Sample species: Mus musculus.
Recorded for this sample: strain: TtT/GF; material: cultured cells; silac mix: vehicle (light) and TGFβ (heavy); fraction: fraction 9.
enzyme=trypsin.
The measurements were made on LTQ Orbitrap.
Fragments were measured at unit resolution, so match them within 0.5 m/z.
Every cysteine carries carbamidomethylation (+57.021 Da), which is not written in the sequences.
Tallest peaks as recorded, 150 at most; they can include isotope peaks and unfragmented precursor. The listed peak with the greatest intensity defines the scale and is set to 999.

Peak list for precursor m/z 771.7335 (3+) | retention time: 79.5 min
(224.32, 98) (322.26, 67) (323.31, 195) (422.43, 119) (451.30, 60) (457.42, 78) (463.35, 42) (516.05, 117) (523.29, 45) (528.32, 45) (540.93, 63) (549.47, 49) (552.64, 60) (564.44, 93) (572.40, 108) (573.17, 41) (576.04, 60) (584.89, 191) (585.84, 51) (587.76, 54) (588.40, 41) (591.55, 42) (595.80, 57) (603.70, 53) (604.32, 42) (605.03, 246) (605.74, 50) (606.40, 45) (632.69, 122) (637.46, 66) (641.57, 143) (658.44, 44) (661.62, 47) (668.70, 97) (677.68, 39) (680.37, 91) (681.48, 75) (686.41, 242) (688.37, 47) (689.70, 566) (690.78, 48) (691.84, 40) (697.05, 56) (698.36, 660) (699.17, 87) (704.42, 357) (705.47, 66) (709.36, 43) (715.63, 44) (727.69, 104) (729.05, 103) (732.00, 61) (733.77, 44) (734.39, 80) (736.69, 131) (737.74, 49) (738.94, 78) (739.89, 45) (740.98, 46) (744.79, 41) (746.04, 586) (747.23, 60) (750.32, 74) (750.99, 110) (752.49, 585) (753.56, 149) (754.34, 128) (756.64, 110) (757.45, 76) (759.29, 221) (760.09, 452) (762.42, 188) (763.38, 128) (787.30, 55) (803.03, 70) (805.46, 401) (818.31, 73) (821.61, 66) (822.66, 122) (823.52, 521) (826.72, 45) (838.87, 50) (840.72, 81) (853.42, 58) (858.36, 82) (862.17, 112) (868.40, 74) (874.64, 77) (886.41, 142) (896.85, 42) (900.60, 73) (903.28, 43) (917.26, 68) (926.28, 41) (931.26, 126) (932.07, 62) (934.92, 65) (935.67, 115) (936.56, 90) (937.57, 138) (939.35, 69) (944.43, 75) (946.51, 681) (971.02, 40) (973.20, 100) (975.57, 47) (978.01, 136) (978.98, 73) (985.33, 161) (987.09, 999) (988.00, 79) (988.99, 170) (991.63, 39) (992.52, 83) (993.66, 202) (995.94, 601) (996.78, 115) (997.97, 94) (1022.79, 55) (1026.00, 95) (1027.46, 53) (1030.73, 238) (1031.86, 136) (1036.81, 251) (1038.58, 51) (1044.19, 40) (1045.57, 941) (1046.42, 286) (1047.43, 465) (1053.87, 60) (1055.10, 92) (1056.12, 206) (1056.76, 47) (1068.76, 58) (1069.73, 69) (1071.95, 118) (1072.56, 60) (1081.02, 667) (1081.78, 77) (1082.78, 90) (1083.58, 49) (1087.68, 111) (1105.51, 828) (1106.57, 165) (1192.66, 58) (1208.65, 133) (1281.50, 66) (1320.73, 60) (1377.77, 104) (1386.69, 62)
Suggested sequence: TTPYQIACGISQGLADNTVVAK(+6) (secure)
Modified residues: a heavy SILAC label on K22; Precursor error: +0.4 ppm; Intensity explained: 50%; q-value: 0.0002; Neutral mass: 2312.179 Da
Matched peaks: b19-H2O²⁺ at 987.09, b20²⁺ at 1045.57, b10 at 1105.51, b18²⁺ at 946.51, b21²⁺ at 1081.02, b19²⁺ at 995.94, b14²⁺ at 746.04, y7 at 752.49, b13²⁺ or y14²⁺ at 689.70, y8 at 823.52, y16²⁺ at 805.46, b6 at 704.42, b20-H2O²⁺ at 1036.81, y12²⁺ at 605.03, b6-H2O at 686.41, y20²⁺ at 1056.12, y10 at 993.66, y3 at 323.31, y7 isotope at 753.56, b18-H2O²⁺ at 937.57, y12 at 1208.65, y4 at 422.43, y17²⁺ at 862.17, b10-H2O at 1087.68, b13 at 1377.77, y2 at 224.32, b13-H2O²⁺ at 680.37, y9 at 936.56, b9 at 992.52, b6 isotope at 705.47, y6 at 637.46, b12 at 1320.73, b11 at 1192.66, b4 at 463.35